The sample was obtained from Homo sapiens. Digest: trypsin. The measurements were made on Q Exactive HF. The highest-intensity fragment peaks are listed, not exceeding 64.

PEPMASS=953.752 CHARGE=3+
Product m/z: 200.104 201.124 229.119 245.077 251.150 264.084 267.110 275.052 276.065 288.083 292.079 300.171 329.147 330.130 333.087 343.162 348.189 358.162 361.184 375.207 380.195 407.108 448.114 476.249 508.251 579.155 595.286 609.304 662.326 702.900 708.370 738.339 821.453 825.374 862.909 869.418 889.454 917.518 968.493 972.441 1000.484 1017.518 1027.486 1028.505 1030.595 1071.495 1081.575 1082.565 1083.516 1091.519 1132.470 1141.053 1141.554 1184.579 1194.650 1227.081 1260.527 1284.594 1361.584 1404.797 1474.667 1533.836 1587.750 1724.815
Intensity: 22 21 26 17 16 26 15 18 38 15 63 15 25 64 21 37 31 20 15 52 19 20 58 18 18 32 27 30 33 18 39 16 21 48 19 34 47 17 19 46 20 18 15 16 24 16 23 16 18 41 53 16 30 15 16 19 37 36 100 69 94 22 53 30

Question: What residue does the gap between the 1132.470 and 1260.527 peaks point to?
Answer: Measured gap 128.057 versus residue mass 128.059: a match to glutamine (Q).

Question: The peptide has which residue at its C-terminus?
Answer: Arginine (R).

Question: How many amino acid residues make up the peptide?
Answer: Residues: 25.

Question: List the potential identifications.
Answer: MC[Carbamidomethyl]DGDVGASLEHLLTQC[Carbamidomethyl]FSETFGER
Confidence: very strong, 99%

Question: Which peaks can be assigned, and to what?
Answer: int(SL) at 201.124, int(HL) at 251.150, a2 at 264.084, int(EH) at 267.110, int(C[Carbamidomethyl]D) at 276.065, int(DGD) at 288.083, b2 at 292.079, int(GDVG) at 329.147, int(C[Carbamidomethyl]DG) at 333.087, int(DVGA) at 343.162, y3 at 361.184, int(LEH) at 380.195, b3 at 407.108, int(C[Carbamidomethyl]DGD) at 448.114, y4 at 508.251, b5 at 579.155, y5 at 609.304, y6 at 738.339, y7 at 825.374, y14++ at 862.909, y8 at 972.441, y17++ at 1027.486, y19++ at 1091.519, y9 at 1132.470, y20++ at 1141.053, y20++ isotope at 1141.554, y22++ at 1227.081, y10 at 1260.527, y23++ at 1284.594, y11 at 1361.584, y12 at 1474.667, y13 at 1587.750, y14 at 1724.815